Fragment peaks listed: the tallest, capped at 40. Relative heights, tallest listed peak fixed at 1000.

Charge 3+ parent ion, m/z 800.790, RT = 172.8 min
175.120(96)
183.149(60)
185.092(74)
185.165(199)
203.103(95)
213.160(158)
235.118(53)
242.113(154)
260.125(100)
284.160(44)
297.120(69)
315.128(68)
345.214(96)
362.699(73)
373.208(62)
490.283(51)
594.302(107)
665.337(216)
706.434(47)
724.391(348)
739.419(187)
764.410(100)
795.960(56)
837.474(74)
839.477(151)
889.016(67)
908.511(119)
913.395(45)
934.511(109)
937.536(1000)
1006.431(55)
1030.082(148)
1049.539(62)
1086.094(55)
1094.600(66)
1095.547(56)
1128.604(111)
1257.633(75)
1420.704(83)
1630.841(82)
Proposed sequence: VLEGQPVSLPC[Carbamidomethyl]IVLAGRPLPER (prob. 0.90)
PTMs: carbamidomethylation on C11
Elemental formula: C107H182N30O30S
Matched intensity: 49%
Cleavages seen: 8 of 21
Source protein: Hemicentin-2 (HMCN2, Q8NDA2)
Residues: 896-917
Species: Homo sapiens
Assignments: y1 (175.120) | a2 (185.165) | b2 (213.160) | internal PVS (284.160) | internal EGQ-H2O (297.120) | internal EGQ (315.128) | y13^2 (739.419) | y14^2 (795.960) | y15^2 (839.477) | y16^2 (889.016) | y17^2 (937.536) | y19^2 (1030.082) | y20-NH3^2 (1086.094) | y20^2 (1094.600)

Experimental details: The sample comes from Homo sapiens. Experimental condition: material: saphenous vein tissue; clinical group: normal saphenous vein; extract: 4 M guanidine hydrochloride extract. The peptides result from digestion with trypsin. Fragmentation mode: HCD.